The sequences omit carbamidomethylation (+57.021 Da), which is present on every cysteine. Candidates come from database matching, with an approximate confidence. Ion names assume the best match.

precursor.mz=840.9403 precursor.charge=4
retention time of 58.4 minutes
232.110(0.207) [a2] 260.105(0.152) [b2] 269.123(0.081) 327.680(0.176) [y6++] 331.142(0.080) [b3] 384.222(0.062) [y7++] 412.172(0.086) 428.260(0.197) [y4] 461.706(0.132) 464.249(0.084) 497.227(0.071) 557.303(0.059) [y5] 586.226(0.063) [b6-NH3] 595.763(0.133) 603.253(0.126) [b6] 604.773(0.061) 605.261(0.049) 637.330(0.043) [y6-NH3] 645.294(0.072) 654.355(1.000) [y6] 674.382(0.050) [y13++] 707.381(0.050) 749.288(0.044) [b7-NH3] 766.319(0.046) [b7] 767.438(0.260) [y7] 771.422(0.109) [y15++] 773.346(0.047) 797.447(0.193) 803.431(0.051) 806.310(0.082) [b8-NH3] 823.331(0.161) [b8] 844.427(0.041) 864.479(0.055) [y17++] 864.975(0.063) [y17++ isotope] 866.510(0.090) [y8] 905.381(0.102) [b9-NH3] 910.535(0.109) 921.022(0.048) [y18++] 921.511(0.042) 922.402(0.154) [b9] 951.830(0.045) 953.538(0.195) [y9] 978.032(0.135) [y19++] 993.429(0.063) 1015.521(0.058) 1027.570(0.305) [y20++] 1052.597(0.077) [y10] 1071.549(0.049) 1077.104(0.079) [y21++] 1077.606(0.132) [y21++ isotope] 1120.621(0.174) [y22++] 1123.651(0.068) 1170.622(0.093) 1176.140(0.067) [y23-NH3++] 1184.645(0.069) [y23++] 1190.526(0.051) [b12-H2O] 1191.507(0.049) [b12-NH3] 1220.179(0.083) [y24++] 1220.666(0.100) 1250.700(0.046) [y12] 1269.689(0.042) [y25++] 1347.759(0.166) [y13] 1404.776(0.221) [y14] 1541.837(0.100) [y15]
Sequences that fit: {"CVASNAYGVAQSVVNLSVHGPPTVSVLPEGPVR": 0.99}
Modified residues: only the fixed ones | Calculated monoisotopic mass: 3359.7296 Da | Precursor error: +0.7 ppm | Share of listed intensity explained: 75% | Bonds covered: 24 of 32 | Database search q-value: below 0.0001 | Measured neutral mass: 3359.732 Da | Residues the ladder does not order: C1-V2, S4-A6, S17-V18, P22-T23, G30-R33

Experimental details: Sample from Canis lupus lupus. Recorded for this sample: material: periodontal ligament stem cells. Digestion was done with trypsin. Run on Q Exactive.